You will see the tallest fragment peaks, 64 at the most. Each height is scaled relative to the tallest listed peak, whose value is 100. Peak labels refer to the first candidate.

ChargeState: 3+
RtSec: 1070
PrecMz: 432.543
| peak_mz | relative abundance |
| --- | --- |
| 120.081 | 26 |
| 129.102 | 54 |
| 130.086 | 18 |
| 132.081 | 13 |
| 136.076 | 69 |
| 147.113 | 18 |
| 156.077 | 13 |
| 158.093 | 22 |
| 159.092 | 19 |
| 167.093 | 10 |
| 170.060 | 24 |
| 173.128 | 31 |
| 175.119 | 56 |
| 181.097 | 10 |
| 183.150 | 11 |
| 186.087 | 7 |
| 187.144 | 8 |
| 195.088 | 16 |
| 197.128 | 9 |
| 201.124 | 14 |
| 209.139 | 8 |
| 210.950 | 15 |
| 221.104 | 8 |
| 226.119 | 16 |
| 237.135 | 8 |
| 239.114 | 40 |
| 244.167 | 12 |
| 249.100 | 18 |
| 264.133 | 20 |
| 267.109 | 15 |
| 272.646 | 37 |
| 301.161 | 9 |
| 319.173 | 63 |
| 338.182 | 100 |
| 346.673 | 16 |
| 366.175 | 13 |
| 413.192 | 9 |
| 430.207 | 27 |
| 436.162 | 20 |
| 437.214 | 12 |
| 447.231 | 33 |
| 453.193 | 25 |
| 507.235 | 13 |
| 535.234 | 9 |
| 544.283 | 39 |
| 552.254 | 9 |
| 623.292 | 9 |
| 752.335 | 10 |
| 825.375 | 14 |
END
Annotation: 175.119 is y1 +R | 319.173 is y3 +GS | 447.231 is y4 +Q | 544.283 is y5 +P | 272.646 is y5(2+) | 453.193 is b3 +WEH | 552.254 is b4 +V | 623.292 is b5 +A | 752.335 is b6 +E | 158.093 is y1-17 | 301.161 is y3-18 | 430.207 is y4-17 | 264.133 is y5-17(2+) | 366.175 is internal EHV | 437.214 is internal EHVA | 159.092 is imm W
Likeliest peptide: WEHVAEPQGSR
Posterior probability: 99%
PTMs: none | Elemental formula: C56H82N18O18 | Calculated monoisotopic mass: 1294.6054 Da | Backbone bonds with an ion: 7 of 10 | Protein: Thiol S-methyltransferase TMT1B (Tmt1b, Q9DD20) | Organism: Mus musculus | Measured neutral mass: 1294.607 Da | Specificity: one end was not made by the enzyme | Residues the ladder does not order: W1-H3, G9-S10

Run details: Sample origin: Mus musculus. The study examines how loss of complex I subunit NDUFS4, in a mouse model of Leigh syndrome, affects complex I structure, assembly and function. This dataset gives label-free relative quantification of proteins in kidney mitochondrial membranes from wild-type and ndufs4 knockout littermates, with repeated injections of one sample per genotype. Sample conditions: material: kidney mitochondrial membranes; genotype: wild type; health: healthy; time: age 4-5 weeks. Digestion of the proteins employed trypsin. MS2 spectra: HCD, acquired on Q Exactive HF.